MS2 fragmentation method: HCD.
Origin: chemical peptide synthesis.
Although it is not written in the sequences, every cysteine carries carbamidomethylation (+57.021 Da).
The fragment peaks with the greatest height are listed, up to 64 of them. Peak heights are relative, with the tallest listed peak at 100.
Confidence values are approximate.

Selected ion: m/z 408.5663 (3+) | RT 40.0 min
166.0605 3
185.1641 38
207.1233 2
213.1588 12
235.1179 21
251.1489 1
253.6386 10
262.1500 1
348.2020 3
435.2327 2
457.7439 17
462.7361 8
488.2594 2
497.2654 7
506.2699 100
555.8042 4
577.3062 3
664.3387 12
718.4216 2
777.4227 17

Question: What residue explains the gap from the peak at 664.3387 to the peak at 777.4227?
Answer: The gap is 113.0840, which matches leucine or isoleucine (L/I), residue mass 113.0841.

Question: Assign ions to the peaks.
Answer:
y2: 262.1500
y4: 506.2699
y4^2: 253.6386
y5: 577.3062
y6: 664.3387
y7: 777.4227
y8^2: 457.7439
y10^2: 555.8042
b2: 213.1588
b7: 718.4216
y4-H2O: 488.2594
y9-H2O^2: 497.2654
a2: 185.1641
int PH-CO: 207.1233
int PH: 235.1179
int HL: 251.1489
int PHL: 348.2020
int PHLS: 435.2327

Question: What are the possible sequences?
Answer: LVPHLSAPFSR
Assignment confidence: 0.99

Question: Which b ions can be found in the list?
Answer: b2 and b7.